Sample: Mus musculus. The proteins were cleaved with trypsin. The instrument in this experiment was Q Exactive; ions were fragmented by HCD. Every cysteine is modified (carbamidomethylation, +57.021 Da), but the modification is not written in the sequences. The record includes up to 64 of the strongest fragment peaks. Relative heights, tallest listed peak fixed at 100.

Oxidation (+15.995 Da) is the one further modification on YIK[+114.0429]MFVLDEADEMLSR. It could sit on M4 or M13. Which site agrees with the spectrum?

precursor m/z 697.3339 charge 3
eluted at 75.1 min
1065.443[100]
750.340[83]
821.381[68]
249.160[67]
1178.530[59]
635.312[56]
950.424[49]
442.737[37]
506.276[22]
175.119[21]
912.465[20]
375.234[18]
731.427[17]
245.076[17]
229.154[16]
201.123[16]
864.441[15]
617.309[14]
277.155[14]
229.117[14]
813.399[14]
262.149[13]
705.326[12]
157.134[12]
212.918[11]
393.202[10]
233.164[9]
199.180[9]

The site of modification is M4; the peptide is YIK[+114.0429]M[+15.9949]FVLDEADEMLSR. M4 accounts for y6 at 750.340, y7 at 821.381 and y9 at 1065.443, which M13 cannot do.

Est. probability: 0.99
What each peak is: 175.119 = y1, 262.149 = y2, 375.234 = y3, 506.276 = y4, 635.312 = y5, 750.340 = y6, 821.381 = y7, 950.424 = y8, 1065.443 = y9, 1178.530 = y10, 277.155 = b2, 813.399 = b5, 912.465 = b6, 617.309 = y5-H2O, 249.160 = a2, 201.123 = internal-LS, 229.117 = internal-LD, 245.076 = internal-DE